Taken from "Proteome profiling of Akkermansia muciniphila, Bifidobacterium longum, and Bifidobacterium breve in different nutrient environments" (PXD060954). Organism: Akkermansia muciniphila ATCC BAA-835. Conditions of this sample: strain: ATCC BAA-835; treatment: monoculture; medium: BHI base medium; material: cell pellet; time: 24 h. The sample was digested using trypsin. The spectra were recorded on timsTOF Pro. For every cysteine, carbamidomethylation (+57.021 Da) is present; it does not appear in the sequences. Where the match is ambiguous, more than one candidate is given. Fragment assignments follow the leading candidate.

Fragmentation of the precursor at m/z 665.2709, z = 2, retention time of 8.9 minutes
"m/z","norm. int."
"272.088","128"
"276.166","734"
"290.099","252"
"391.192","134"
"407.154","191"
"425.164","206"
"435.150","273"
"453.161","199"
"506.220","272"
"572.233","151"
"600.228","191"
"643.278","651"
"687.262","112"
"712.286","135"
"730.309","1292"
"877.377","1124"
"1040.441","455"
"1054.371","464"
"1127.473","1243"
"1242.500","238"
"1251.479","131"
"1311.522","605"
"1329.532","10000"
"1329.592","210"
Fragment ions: 276.17 = y2 +TR; 391.19 = y3 +D; 506.22 = y4 +D; 643.28 = y5 +H; 730.31 = y6 +S; 877.38 = y7 +F; 1040.44 = y8 +Y; 1127.47 = y9 +S; 1242.50 = y10 +D; 290.10 = b3 +SDS; 453.16 = b4 +Y; 600.23 = b5 +F; 687.26 = b6 +S; 1054.37 = b9 +HDD; 272.09 = b3-H2O; 435.15 = b4-H2O; 425.16 = a4; 572.23 = a5; 1329.53 = precursor
What it could be: {"SDSYFSHDDTR": "99%"}
Modified residues: none
Formula: C55H76N16O23
Theoretical neutral mass: 1328.5269 Da
Precursor error: +0.2 ppm
Bond coverage: 9 of 10
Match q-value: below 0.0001
Protein: Meso-diaminopimelate D-dehydrogenase (Amuc_0581, B2UPE1)
Organism: Akkermansia muciniphila
Precursor neutral mass: 1328.527 Da
Residues whose order the peaks leave open: T10-R11